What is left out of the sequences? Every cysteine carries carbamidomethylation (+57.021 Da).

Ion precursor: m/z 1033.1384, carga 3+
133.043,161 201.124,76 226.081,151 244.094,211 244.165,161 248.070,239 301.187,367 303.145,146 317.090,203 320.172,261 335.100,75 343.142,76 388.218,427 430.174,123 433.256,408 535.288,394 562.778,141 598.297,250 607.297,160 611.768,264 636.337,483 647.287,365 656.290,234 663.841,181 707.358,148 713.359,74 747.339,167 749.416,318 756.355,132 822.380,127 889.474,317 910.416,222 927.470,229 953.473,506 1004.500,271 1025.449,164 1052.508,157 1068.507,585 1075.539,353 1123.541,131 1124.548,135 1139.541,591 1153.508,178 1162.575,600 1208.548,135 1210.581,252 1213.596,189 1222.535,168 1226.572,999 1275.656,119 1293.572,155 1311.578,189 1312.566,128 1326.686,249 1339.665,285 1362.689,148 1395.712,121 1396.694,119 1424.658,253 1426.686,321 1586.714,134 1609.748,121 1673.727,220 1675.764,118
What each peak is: {"133.043": "Imm-C(cam)", "201.124": "int LS", "244.094": "int DQ", "244.165": "y2", "248.070": "int SC", "301.187": "y3", "303.145": "b2-NH3", "317.090": "int SCS-H2O", "320.172": "b2", "335.100": "int SCS", "388.218": "y4", "433.256": "b3", "535.288": "y5", "607.297": "b11-H3PO4^2", "611.768": "b10-H2O^2", "636.337": "y6", "647.287": "b11-H2O^2", "656.290": "b11^2", "663.841": "b12-H3PO4^2", "707.358": "b13-H3PO4^2", "747.339": "b13-H2O^2", "749.416": "y7", "756.355": "b13^2", "889.474": "y9-CH4SO", "910.416": "b7", "927.470": "b8-H3PO4", "953.473": "y9", "1004.500": "y10-CH4SO", "1025.449": "b8", "1052.508": "b20-H3PO4^2", "1068.507": "y10", "1075.539": "y11-CH4SO", "1139.541": "y11", "1153.508": "b9", "1162.575": "y12-CH4SO", "1208.548": "y12-H2O", "1213.596": "b11-H3PO4", "1222.535": "b10-H2O", "1226.572": "y12", "1275.656": "y13-CH4SO", "1293.572": "b11-H2O", "1311.578": "b11", "1326.686": "b12-H3PO4", "1339.665": "y13", "1362.689": "y14-CH4SO", "1424.658": "b12", "1426.686": "y14", "1586.714": "y15", "1609.748": "y16-CH4SO", "1673.727": "y16"}
First choice: YRLPS(ph)NVDQSALSCSLSADGM(ox)LTFSGPK - 0.95
PTMs: phosphorylation on S5 and oxidation on M21
Formula: C128H206N35O48PS2
Monoisotopic mass: 3096.3934 Da
Precursor mass error: +0.0 ppm
Bond coverage: 20 of 27
From protein: Alpha-crystallin A chain (CRYAA, P02470)
Neutral mass: 3096.393 Da
Residues the ladder does not order: Y1-R2, P4-V7, S10-A11, G20-M21, P27-K28

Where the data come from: The sample is from Bos taurus. The study characterises proteins that may form the extracellular diffusion barrier in the bovine lens. Three regions of the lens cortex, defined by dye penetration, were isolated by laser capture microdissection. Soluble and insoluble protein fractions from each region were compared by quantitative proteomics. Laser capture microdissection of three cortical regions; soluble and insoluble fractions prepared; reduction, alkylation, Lys-C/trypsin digestion; LC-MS/MS on Q Exactive Plus. The sample: material: lens cortex (laser capture microdissected). Digestion enzyme: trypsin. The peptide ions were fragmented by HCD; the mass spectrometer was Q Exactive Plus.